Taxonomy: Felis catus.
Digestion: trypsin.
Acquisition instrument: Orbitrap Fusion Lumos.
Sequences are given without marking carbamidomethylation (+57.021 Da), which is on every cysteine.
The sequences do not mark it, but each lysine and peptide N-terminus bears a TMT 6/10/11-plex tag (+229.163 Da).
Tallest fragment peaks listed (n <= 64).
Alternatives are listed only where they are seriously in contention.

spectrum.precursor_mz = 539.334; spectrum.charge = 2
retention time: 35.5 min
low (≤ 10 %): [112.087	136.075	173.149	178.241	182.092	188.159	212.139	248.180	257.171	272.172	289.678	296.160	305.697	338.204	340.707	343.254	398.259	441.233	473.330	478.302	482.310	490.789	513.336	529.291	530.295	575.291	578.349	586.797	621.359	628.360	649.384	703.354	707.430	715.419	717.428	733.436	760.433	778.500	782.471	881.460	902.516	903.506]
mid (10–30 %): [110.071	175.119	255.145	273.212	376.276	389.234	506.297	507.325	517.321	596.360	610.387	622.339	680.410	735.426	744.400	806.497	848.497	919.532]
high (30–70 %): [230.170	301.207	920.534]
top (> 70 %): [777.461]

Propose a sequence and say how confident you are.
APPTPLPR (confidence 98%)

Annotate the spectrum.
{"175.119": "y1", "272.172": "y2", "482.310": "y4", "680.410": "y6", "340.707": "y6++", "777.461": "y7", "389.234": "y7++", "301.207": "b1", "398.259": "b2", "596.360": "b4", "806.497": "b6", "255.145": "y2-NH3", "760.433": "y7-NH3", "578.349": "b4-H2O", "273.212": "a1", "778.500": "a6", "296.160": "internal PPT", "506.297": "internal PPTPL", "112.087": "immonium R-NH3", "230.170": "tag ion"}

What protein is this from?
V-type proton ATPase subunit a (ATP6V0A4, A0ABI7WKZ2), residues 92 to 99.

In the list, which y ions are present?
y1, y2, y4, y6 and y7.